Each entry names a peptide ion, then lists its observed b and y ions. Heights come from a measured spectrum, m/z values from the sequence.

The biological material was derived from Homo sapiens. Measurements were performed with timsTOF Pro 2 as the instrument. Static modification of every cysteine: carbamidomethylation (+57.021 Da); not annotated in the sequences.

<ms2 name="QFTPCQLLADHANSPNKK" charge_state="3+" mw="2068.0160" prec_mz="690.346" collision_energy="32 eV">
<m_z>275.2078 276.1343 377.1819 448.2408 486.3035 505.7543 541.2729 573.3355 597.8149 654.3569 687.3784 718.3862 758.4155 798.4016 846.9279 875.4080 895.4744 897.4518 961.9625 1010.5014 1081.5385 1194.6226 1307.7067</m_z>
<rel_int>15 16 40 22 32 13 9 6 29 17 18 6 19 24 100 7 6 22 13 17 41 7 20</rel_int>
<assignment>"y2" "b2" "b3" "y8(2+)" "y4" "y9(2+)" "y10(2+)" "y5" "y11(2+)" "y12(2+)" "y6" "y13(2+)" "y7" "y14(2+)" "y15(2+)" "b7" "y8" "y16(2+)" "b17(2+)" "y9" "y10" "y11" "y12"</assignment>
</ms2>

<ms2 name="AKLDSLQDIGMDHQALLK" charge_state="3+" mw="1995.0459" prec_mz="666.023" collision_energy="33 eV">
<m_z>313.2234 355.2214 373.2809 428.2504 444.3181 478.2551 506.7658 515.2824 521.2824 572.3766 628.3665 709.4355 741.3927 756.4250 776.8749 784.9087 812.3934 824.4625 842.4222 868.9354 871.4520 898.9642 963.0117 984.5360 1012.5244 1041.5575 1125.6085 1240.6354</m_z>
<rel_int>57 48 25 11 36 100 27 48 55 23 26 11 48 11 48 38 30 37 51 14 77 26 29 78 49 23 30 45</rel_int>
<assignment>"b3" "y6(2+)" "y3" "b4" "y4" "y8(2+)" "y9(2+)" "b5" "b10(2+)" "y5" "b6" "y6" "y13(2+)" "b7" "b14(2+)" "y14(2+)" "b15(2+)" "y7" "y15(2+)" "b16(2+)" "b8" "y16(2+)" "y17(2+)" "b9" "y9" "b10" "y10" "y11"</assignment>
</ms2>

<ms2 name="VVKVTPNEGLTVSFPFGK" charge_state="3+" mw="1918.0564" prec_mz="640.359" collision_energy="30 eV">
<m_z>351.2027 434.2504 448.2554 462.7611 595.3239 619.3611 682.3559 747.3854 781.4243 858.4720 882.4720 924.5149 995.5560 1037.5990 1052.5775 1138.6466 1295.6631</m_z>
<rel_int>58 42 100 19 77 17 58 75 36 59 98 16 47 59 38 41 20</rel_int>
<assignment>"y3" "b8(2+)" "y4" "b9(2+)" "y5" "b12(2+)" "y6" "y14(2+)" "y7" "b16(2+)" "y8" "b9" "y9" "b10" "y10" "b11" "y12"</assignment>
</ms2>

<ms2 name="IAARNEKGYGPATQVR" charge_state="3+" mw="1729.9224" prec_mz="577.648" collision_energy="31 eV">
<m_z>336.1954 364.7061 392.2272 402.2459 412.2667 420.7379 502.2696 503.2936 526.3096 538.7960 574.3307 603.3173 614.8253 655.3522 665.3491 671.3835 728.4050 729.3784 773.9079 783.4471 809.4265 840.4686 891.4683 948.4897 1003.5320 1060.5535 1228.6433</m_z>
<rel_int>50 22 34 14 47 7 33 30 7 27 83 24 14 15 24 100 91 17 8 7 26 7 24 31 21 18 16</rel_int>
<assignment>"y6(2+)" "y7(2+)" "b7(2+)" "y3" "b4" "b8(2+)" "b9(2+)" "y4" "b5" "y10(2+)" "y5" "y11(2+)" "b12(2+)" "b6" "b13(2+)" "y6" "y7" "b14(2+)" "y14(2+)" "b7" "y15(2+)" "b8" "y8" "y9" "b9" "b10" "b12"</assignment>
</ms2>